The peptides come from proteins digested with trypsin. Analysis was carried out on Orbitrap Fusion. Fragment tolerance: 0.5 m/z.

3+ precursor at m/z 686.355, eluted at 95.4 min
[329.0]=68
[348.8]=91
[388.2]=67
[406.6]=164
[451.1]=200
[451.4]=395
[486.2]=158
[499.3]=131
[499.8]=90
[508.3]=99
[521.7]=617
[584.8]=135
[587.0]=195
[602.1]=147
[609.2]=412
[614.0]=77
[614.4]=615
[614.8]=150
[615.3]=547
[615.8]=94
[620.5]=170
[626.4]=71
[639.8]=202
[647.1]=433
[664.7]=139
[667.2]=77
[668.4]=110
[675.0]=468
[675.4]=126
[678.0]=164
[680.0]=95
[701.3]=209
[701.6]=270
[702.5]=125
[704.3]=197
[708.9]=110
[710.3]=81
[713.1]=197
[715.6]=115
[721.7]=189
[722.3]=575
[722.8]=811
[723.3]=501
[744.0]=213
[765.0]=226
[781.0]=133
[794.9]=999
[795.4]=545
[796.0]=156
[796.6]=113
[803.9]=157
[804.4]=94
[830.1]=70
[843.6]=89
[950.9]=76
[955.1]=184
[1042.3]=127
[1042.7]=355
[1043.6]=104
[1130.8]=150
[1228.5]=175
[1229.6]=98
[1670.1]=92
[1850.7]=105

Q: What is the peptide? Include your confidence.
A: (tmtpro)-EMMQFAWQSYK(tmtpro) (confidence 99%)

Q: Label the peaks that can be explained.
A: 451.4 -> y1; 614.4 -> y2; 701.6 -> y3; 508.3 -> y5(2+); 348.8 -> b3(2+); 486.2 -> b5(2+); 1042.7 -> b6; 521.7 -> b6(2+); 1228.5 -> b7; 614.8 -> b7(2+); 722.8 -> b9(2+); 499.3 -> y5-H2O(2+); 794.9 -> b10-H2O(2+); 668.4 -> a3; 702.5 -> y3 iso1; 1043.6 -> b6 iso1; 1229.6 -> b7 iso1

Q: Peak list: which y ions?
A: y1, y2, y3 and y5.

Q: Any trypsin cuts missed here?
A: No missed sites.

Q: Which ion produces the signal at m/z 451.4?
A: The signal at m/z 451.4 is annotated y1: the last residue (K), charge 1+.